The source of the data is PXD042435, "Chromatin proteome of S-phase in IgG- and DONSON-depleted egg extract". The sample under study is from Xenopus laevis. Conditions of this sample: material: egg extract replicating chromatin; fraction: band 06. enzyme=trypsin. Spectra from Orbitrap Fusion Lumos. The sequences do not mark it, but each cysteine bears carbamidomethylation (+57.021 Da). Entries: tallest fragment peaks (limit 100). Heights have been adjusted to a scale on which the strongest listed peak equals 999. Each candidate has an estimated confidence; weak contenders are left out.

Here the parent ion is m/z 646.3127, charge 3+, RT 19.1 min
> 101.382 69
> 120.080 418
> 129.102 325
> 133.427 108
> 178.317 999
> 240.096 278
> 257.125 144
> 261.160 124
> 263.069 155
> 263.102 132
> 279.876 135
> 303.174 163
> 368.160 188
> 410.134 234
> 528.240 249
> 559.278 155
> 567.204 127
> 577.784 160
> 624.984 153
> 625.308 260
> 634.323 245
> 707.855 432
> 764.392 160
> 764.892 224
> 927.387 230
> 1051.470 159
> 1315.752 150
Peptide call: FDM(ox)IFIVKDEHNEQR - 99%
Formula: C85H129N23O27S | Calculated mass: 1935.9149 Da | Error: +0.7 ppm | Explained intensity: 52% | Bond coverage: 8 of 14 | Observed mass: 1935.916 Da
What each peak is: immonium F = 120.08, int(IF) = 261.16, int(DM(ox)) = 263.07, b2 = 263.10, y2 = 303.17, b3 = 410.13, y8^2 = 528.24, y9^2 = 577.78, y10-18^2 = 625.31, y10^2 = 634.32, y11^2 = 707.86, y12^2 = 764.39, y12^2+i = 764.89, y7 = 927.39